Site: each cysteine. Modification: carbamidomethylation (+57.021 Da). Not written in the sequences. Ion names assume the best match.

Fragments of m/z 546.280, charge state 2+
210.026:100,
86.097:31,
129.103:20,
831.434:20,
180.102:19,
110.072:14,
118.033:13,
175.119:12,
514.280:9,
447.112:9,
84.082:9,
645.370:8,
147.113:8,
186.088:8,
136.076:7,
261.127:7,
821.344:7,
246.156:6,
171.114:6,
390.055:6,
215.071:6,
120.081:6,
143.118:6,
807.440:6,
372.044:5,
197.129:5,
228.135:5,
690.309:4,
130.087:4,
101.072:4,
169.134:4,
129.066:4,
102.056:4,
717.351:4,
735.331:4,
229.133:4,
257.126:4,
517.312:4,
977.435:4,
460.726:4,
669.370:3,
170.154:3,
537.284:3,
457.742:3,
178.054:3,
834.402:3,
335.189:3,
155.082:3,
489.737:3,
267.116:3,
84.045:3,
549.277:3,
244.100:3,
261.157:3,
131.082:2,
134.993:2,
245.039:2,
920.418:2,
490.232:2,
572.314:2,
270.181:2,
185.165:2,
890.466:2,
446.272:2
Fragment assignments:
86.097	imm(L/I)
831.434	y9
175.119	y1
514.280	prec-CH4SO++
645.370	y7
261.127	b2
246.156	y2
197.129	b2-CH4SO
102.056	imm(E)
229.133	y2-NH3
517.312	y5
457.742	y10-CH4SO++
489.737	y10++
84.045	imm(E-H2O)
446.272	y4
Top candidate: LM[Oxidation]GEGAASIAR
Confidence: confident
PTMs: oxidation on M2 | Elemental formula: C44H78N14O16S | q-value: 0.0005 | Protein: Heat shock protein 70 (Hsp, D8LNI3) | Location: 47-57 | Protein's organism: Ectocarpus siliculosus | Order not fixed by the main ion series: G3-E4, G5-A6, S8-I9

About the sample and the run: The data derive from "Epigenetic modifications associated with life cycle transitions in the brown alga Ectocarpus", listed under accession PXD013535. The biological source of the sample is Ectocarpus siliculosus. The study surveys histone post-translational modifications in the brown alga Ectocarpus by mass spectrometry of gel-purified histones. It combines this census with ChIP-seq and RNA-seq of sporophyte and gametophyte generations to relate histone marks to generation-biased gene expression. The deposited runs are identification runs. Experimental condition: strain: Ec32; material: histones from isolated nuclei; extract: acid-extracted histones, SDS-PAGE gel band, protease digest. The digest was prepared with trypsin. The spectra come from Q Exactive HF-X, and fragmentation was by HCD.